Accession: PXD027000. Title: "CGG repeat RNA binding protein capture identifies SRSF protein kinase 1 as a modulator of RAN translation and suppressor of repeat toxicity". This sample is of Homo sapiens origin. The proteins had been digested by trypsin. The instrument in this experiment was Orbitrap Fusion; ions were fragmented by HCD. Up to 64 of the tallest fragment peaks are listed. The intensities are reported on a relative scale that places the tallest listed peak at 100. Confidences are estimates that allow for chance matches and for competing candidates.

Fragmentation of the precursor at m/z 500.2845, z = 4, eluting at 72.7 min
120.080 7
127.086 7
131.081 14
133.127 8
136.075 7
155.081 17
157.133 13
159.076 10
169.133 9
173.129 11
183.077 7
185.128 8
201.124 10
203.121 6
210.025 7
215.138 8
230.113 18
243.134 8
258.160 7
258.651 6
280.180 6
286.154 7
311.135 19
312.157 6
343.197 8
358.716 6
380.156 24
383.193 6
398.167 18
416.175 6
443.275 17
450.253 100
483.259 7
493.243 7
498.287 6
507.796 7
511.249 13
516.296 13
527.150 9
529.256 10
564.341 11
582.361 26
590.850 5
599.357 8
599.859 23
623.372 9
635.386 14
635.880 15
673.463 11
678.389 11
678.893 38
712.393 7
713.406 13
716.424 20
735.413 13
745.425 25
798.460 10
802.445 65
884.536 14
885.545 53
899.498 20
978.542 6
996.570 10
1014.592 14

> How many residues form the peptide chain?
18 residues in total.

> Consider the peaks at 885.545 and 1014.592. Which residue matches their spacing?
Peak-to-peak difference 129.047; matches glutamate (E), residue mass 129.043.

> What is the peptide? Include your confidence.
EAQSLISAAIEPDK(+4)K(+4)EEK(+4) - secure

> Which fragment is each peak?
280.180 -> y2 | 673.463 -> y5 | 885.545 -> y7 | 443.275 -> y7^2 | 1014.592 -> y8 | 507.796 -> y8^2 | 564.341 -> y9^2 | 599.859 -> y10^2 | 635.386 -> y11^2 | 678.893 -> y12^2 | 416.175 -> b4 | 529.256 -> b5 | 133.127 -> y1-H2O | 996.570 -> y8-H2O | 590.850 -> y10-H2O^2 | 183.077 -> b2-H2O | 311.135 -> b3-H2O | 398.167 -> b4-H2O | 511.249 -> b5-H2O | 230.113 -> SAA internal | 343.197 -> ISAA internal | 735.413 -> PDK(+4)K(+4)EE internal

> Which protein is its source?
Serine/arginine-rich splicing factor 11 (SRSF11, Q05519), residues 228 to 245.

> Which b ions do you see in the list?
b4 and b5.

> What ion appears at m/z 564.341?
At m/z 564.341 the ion is y9^2, which denotes the last 9 residues (IEPDKKEEK), charge 2+.

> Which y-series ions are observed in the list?
y2, y5, y7, y8, y9, y10, y11 and y12.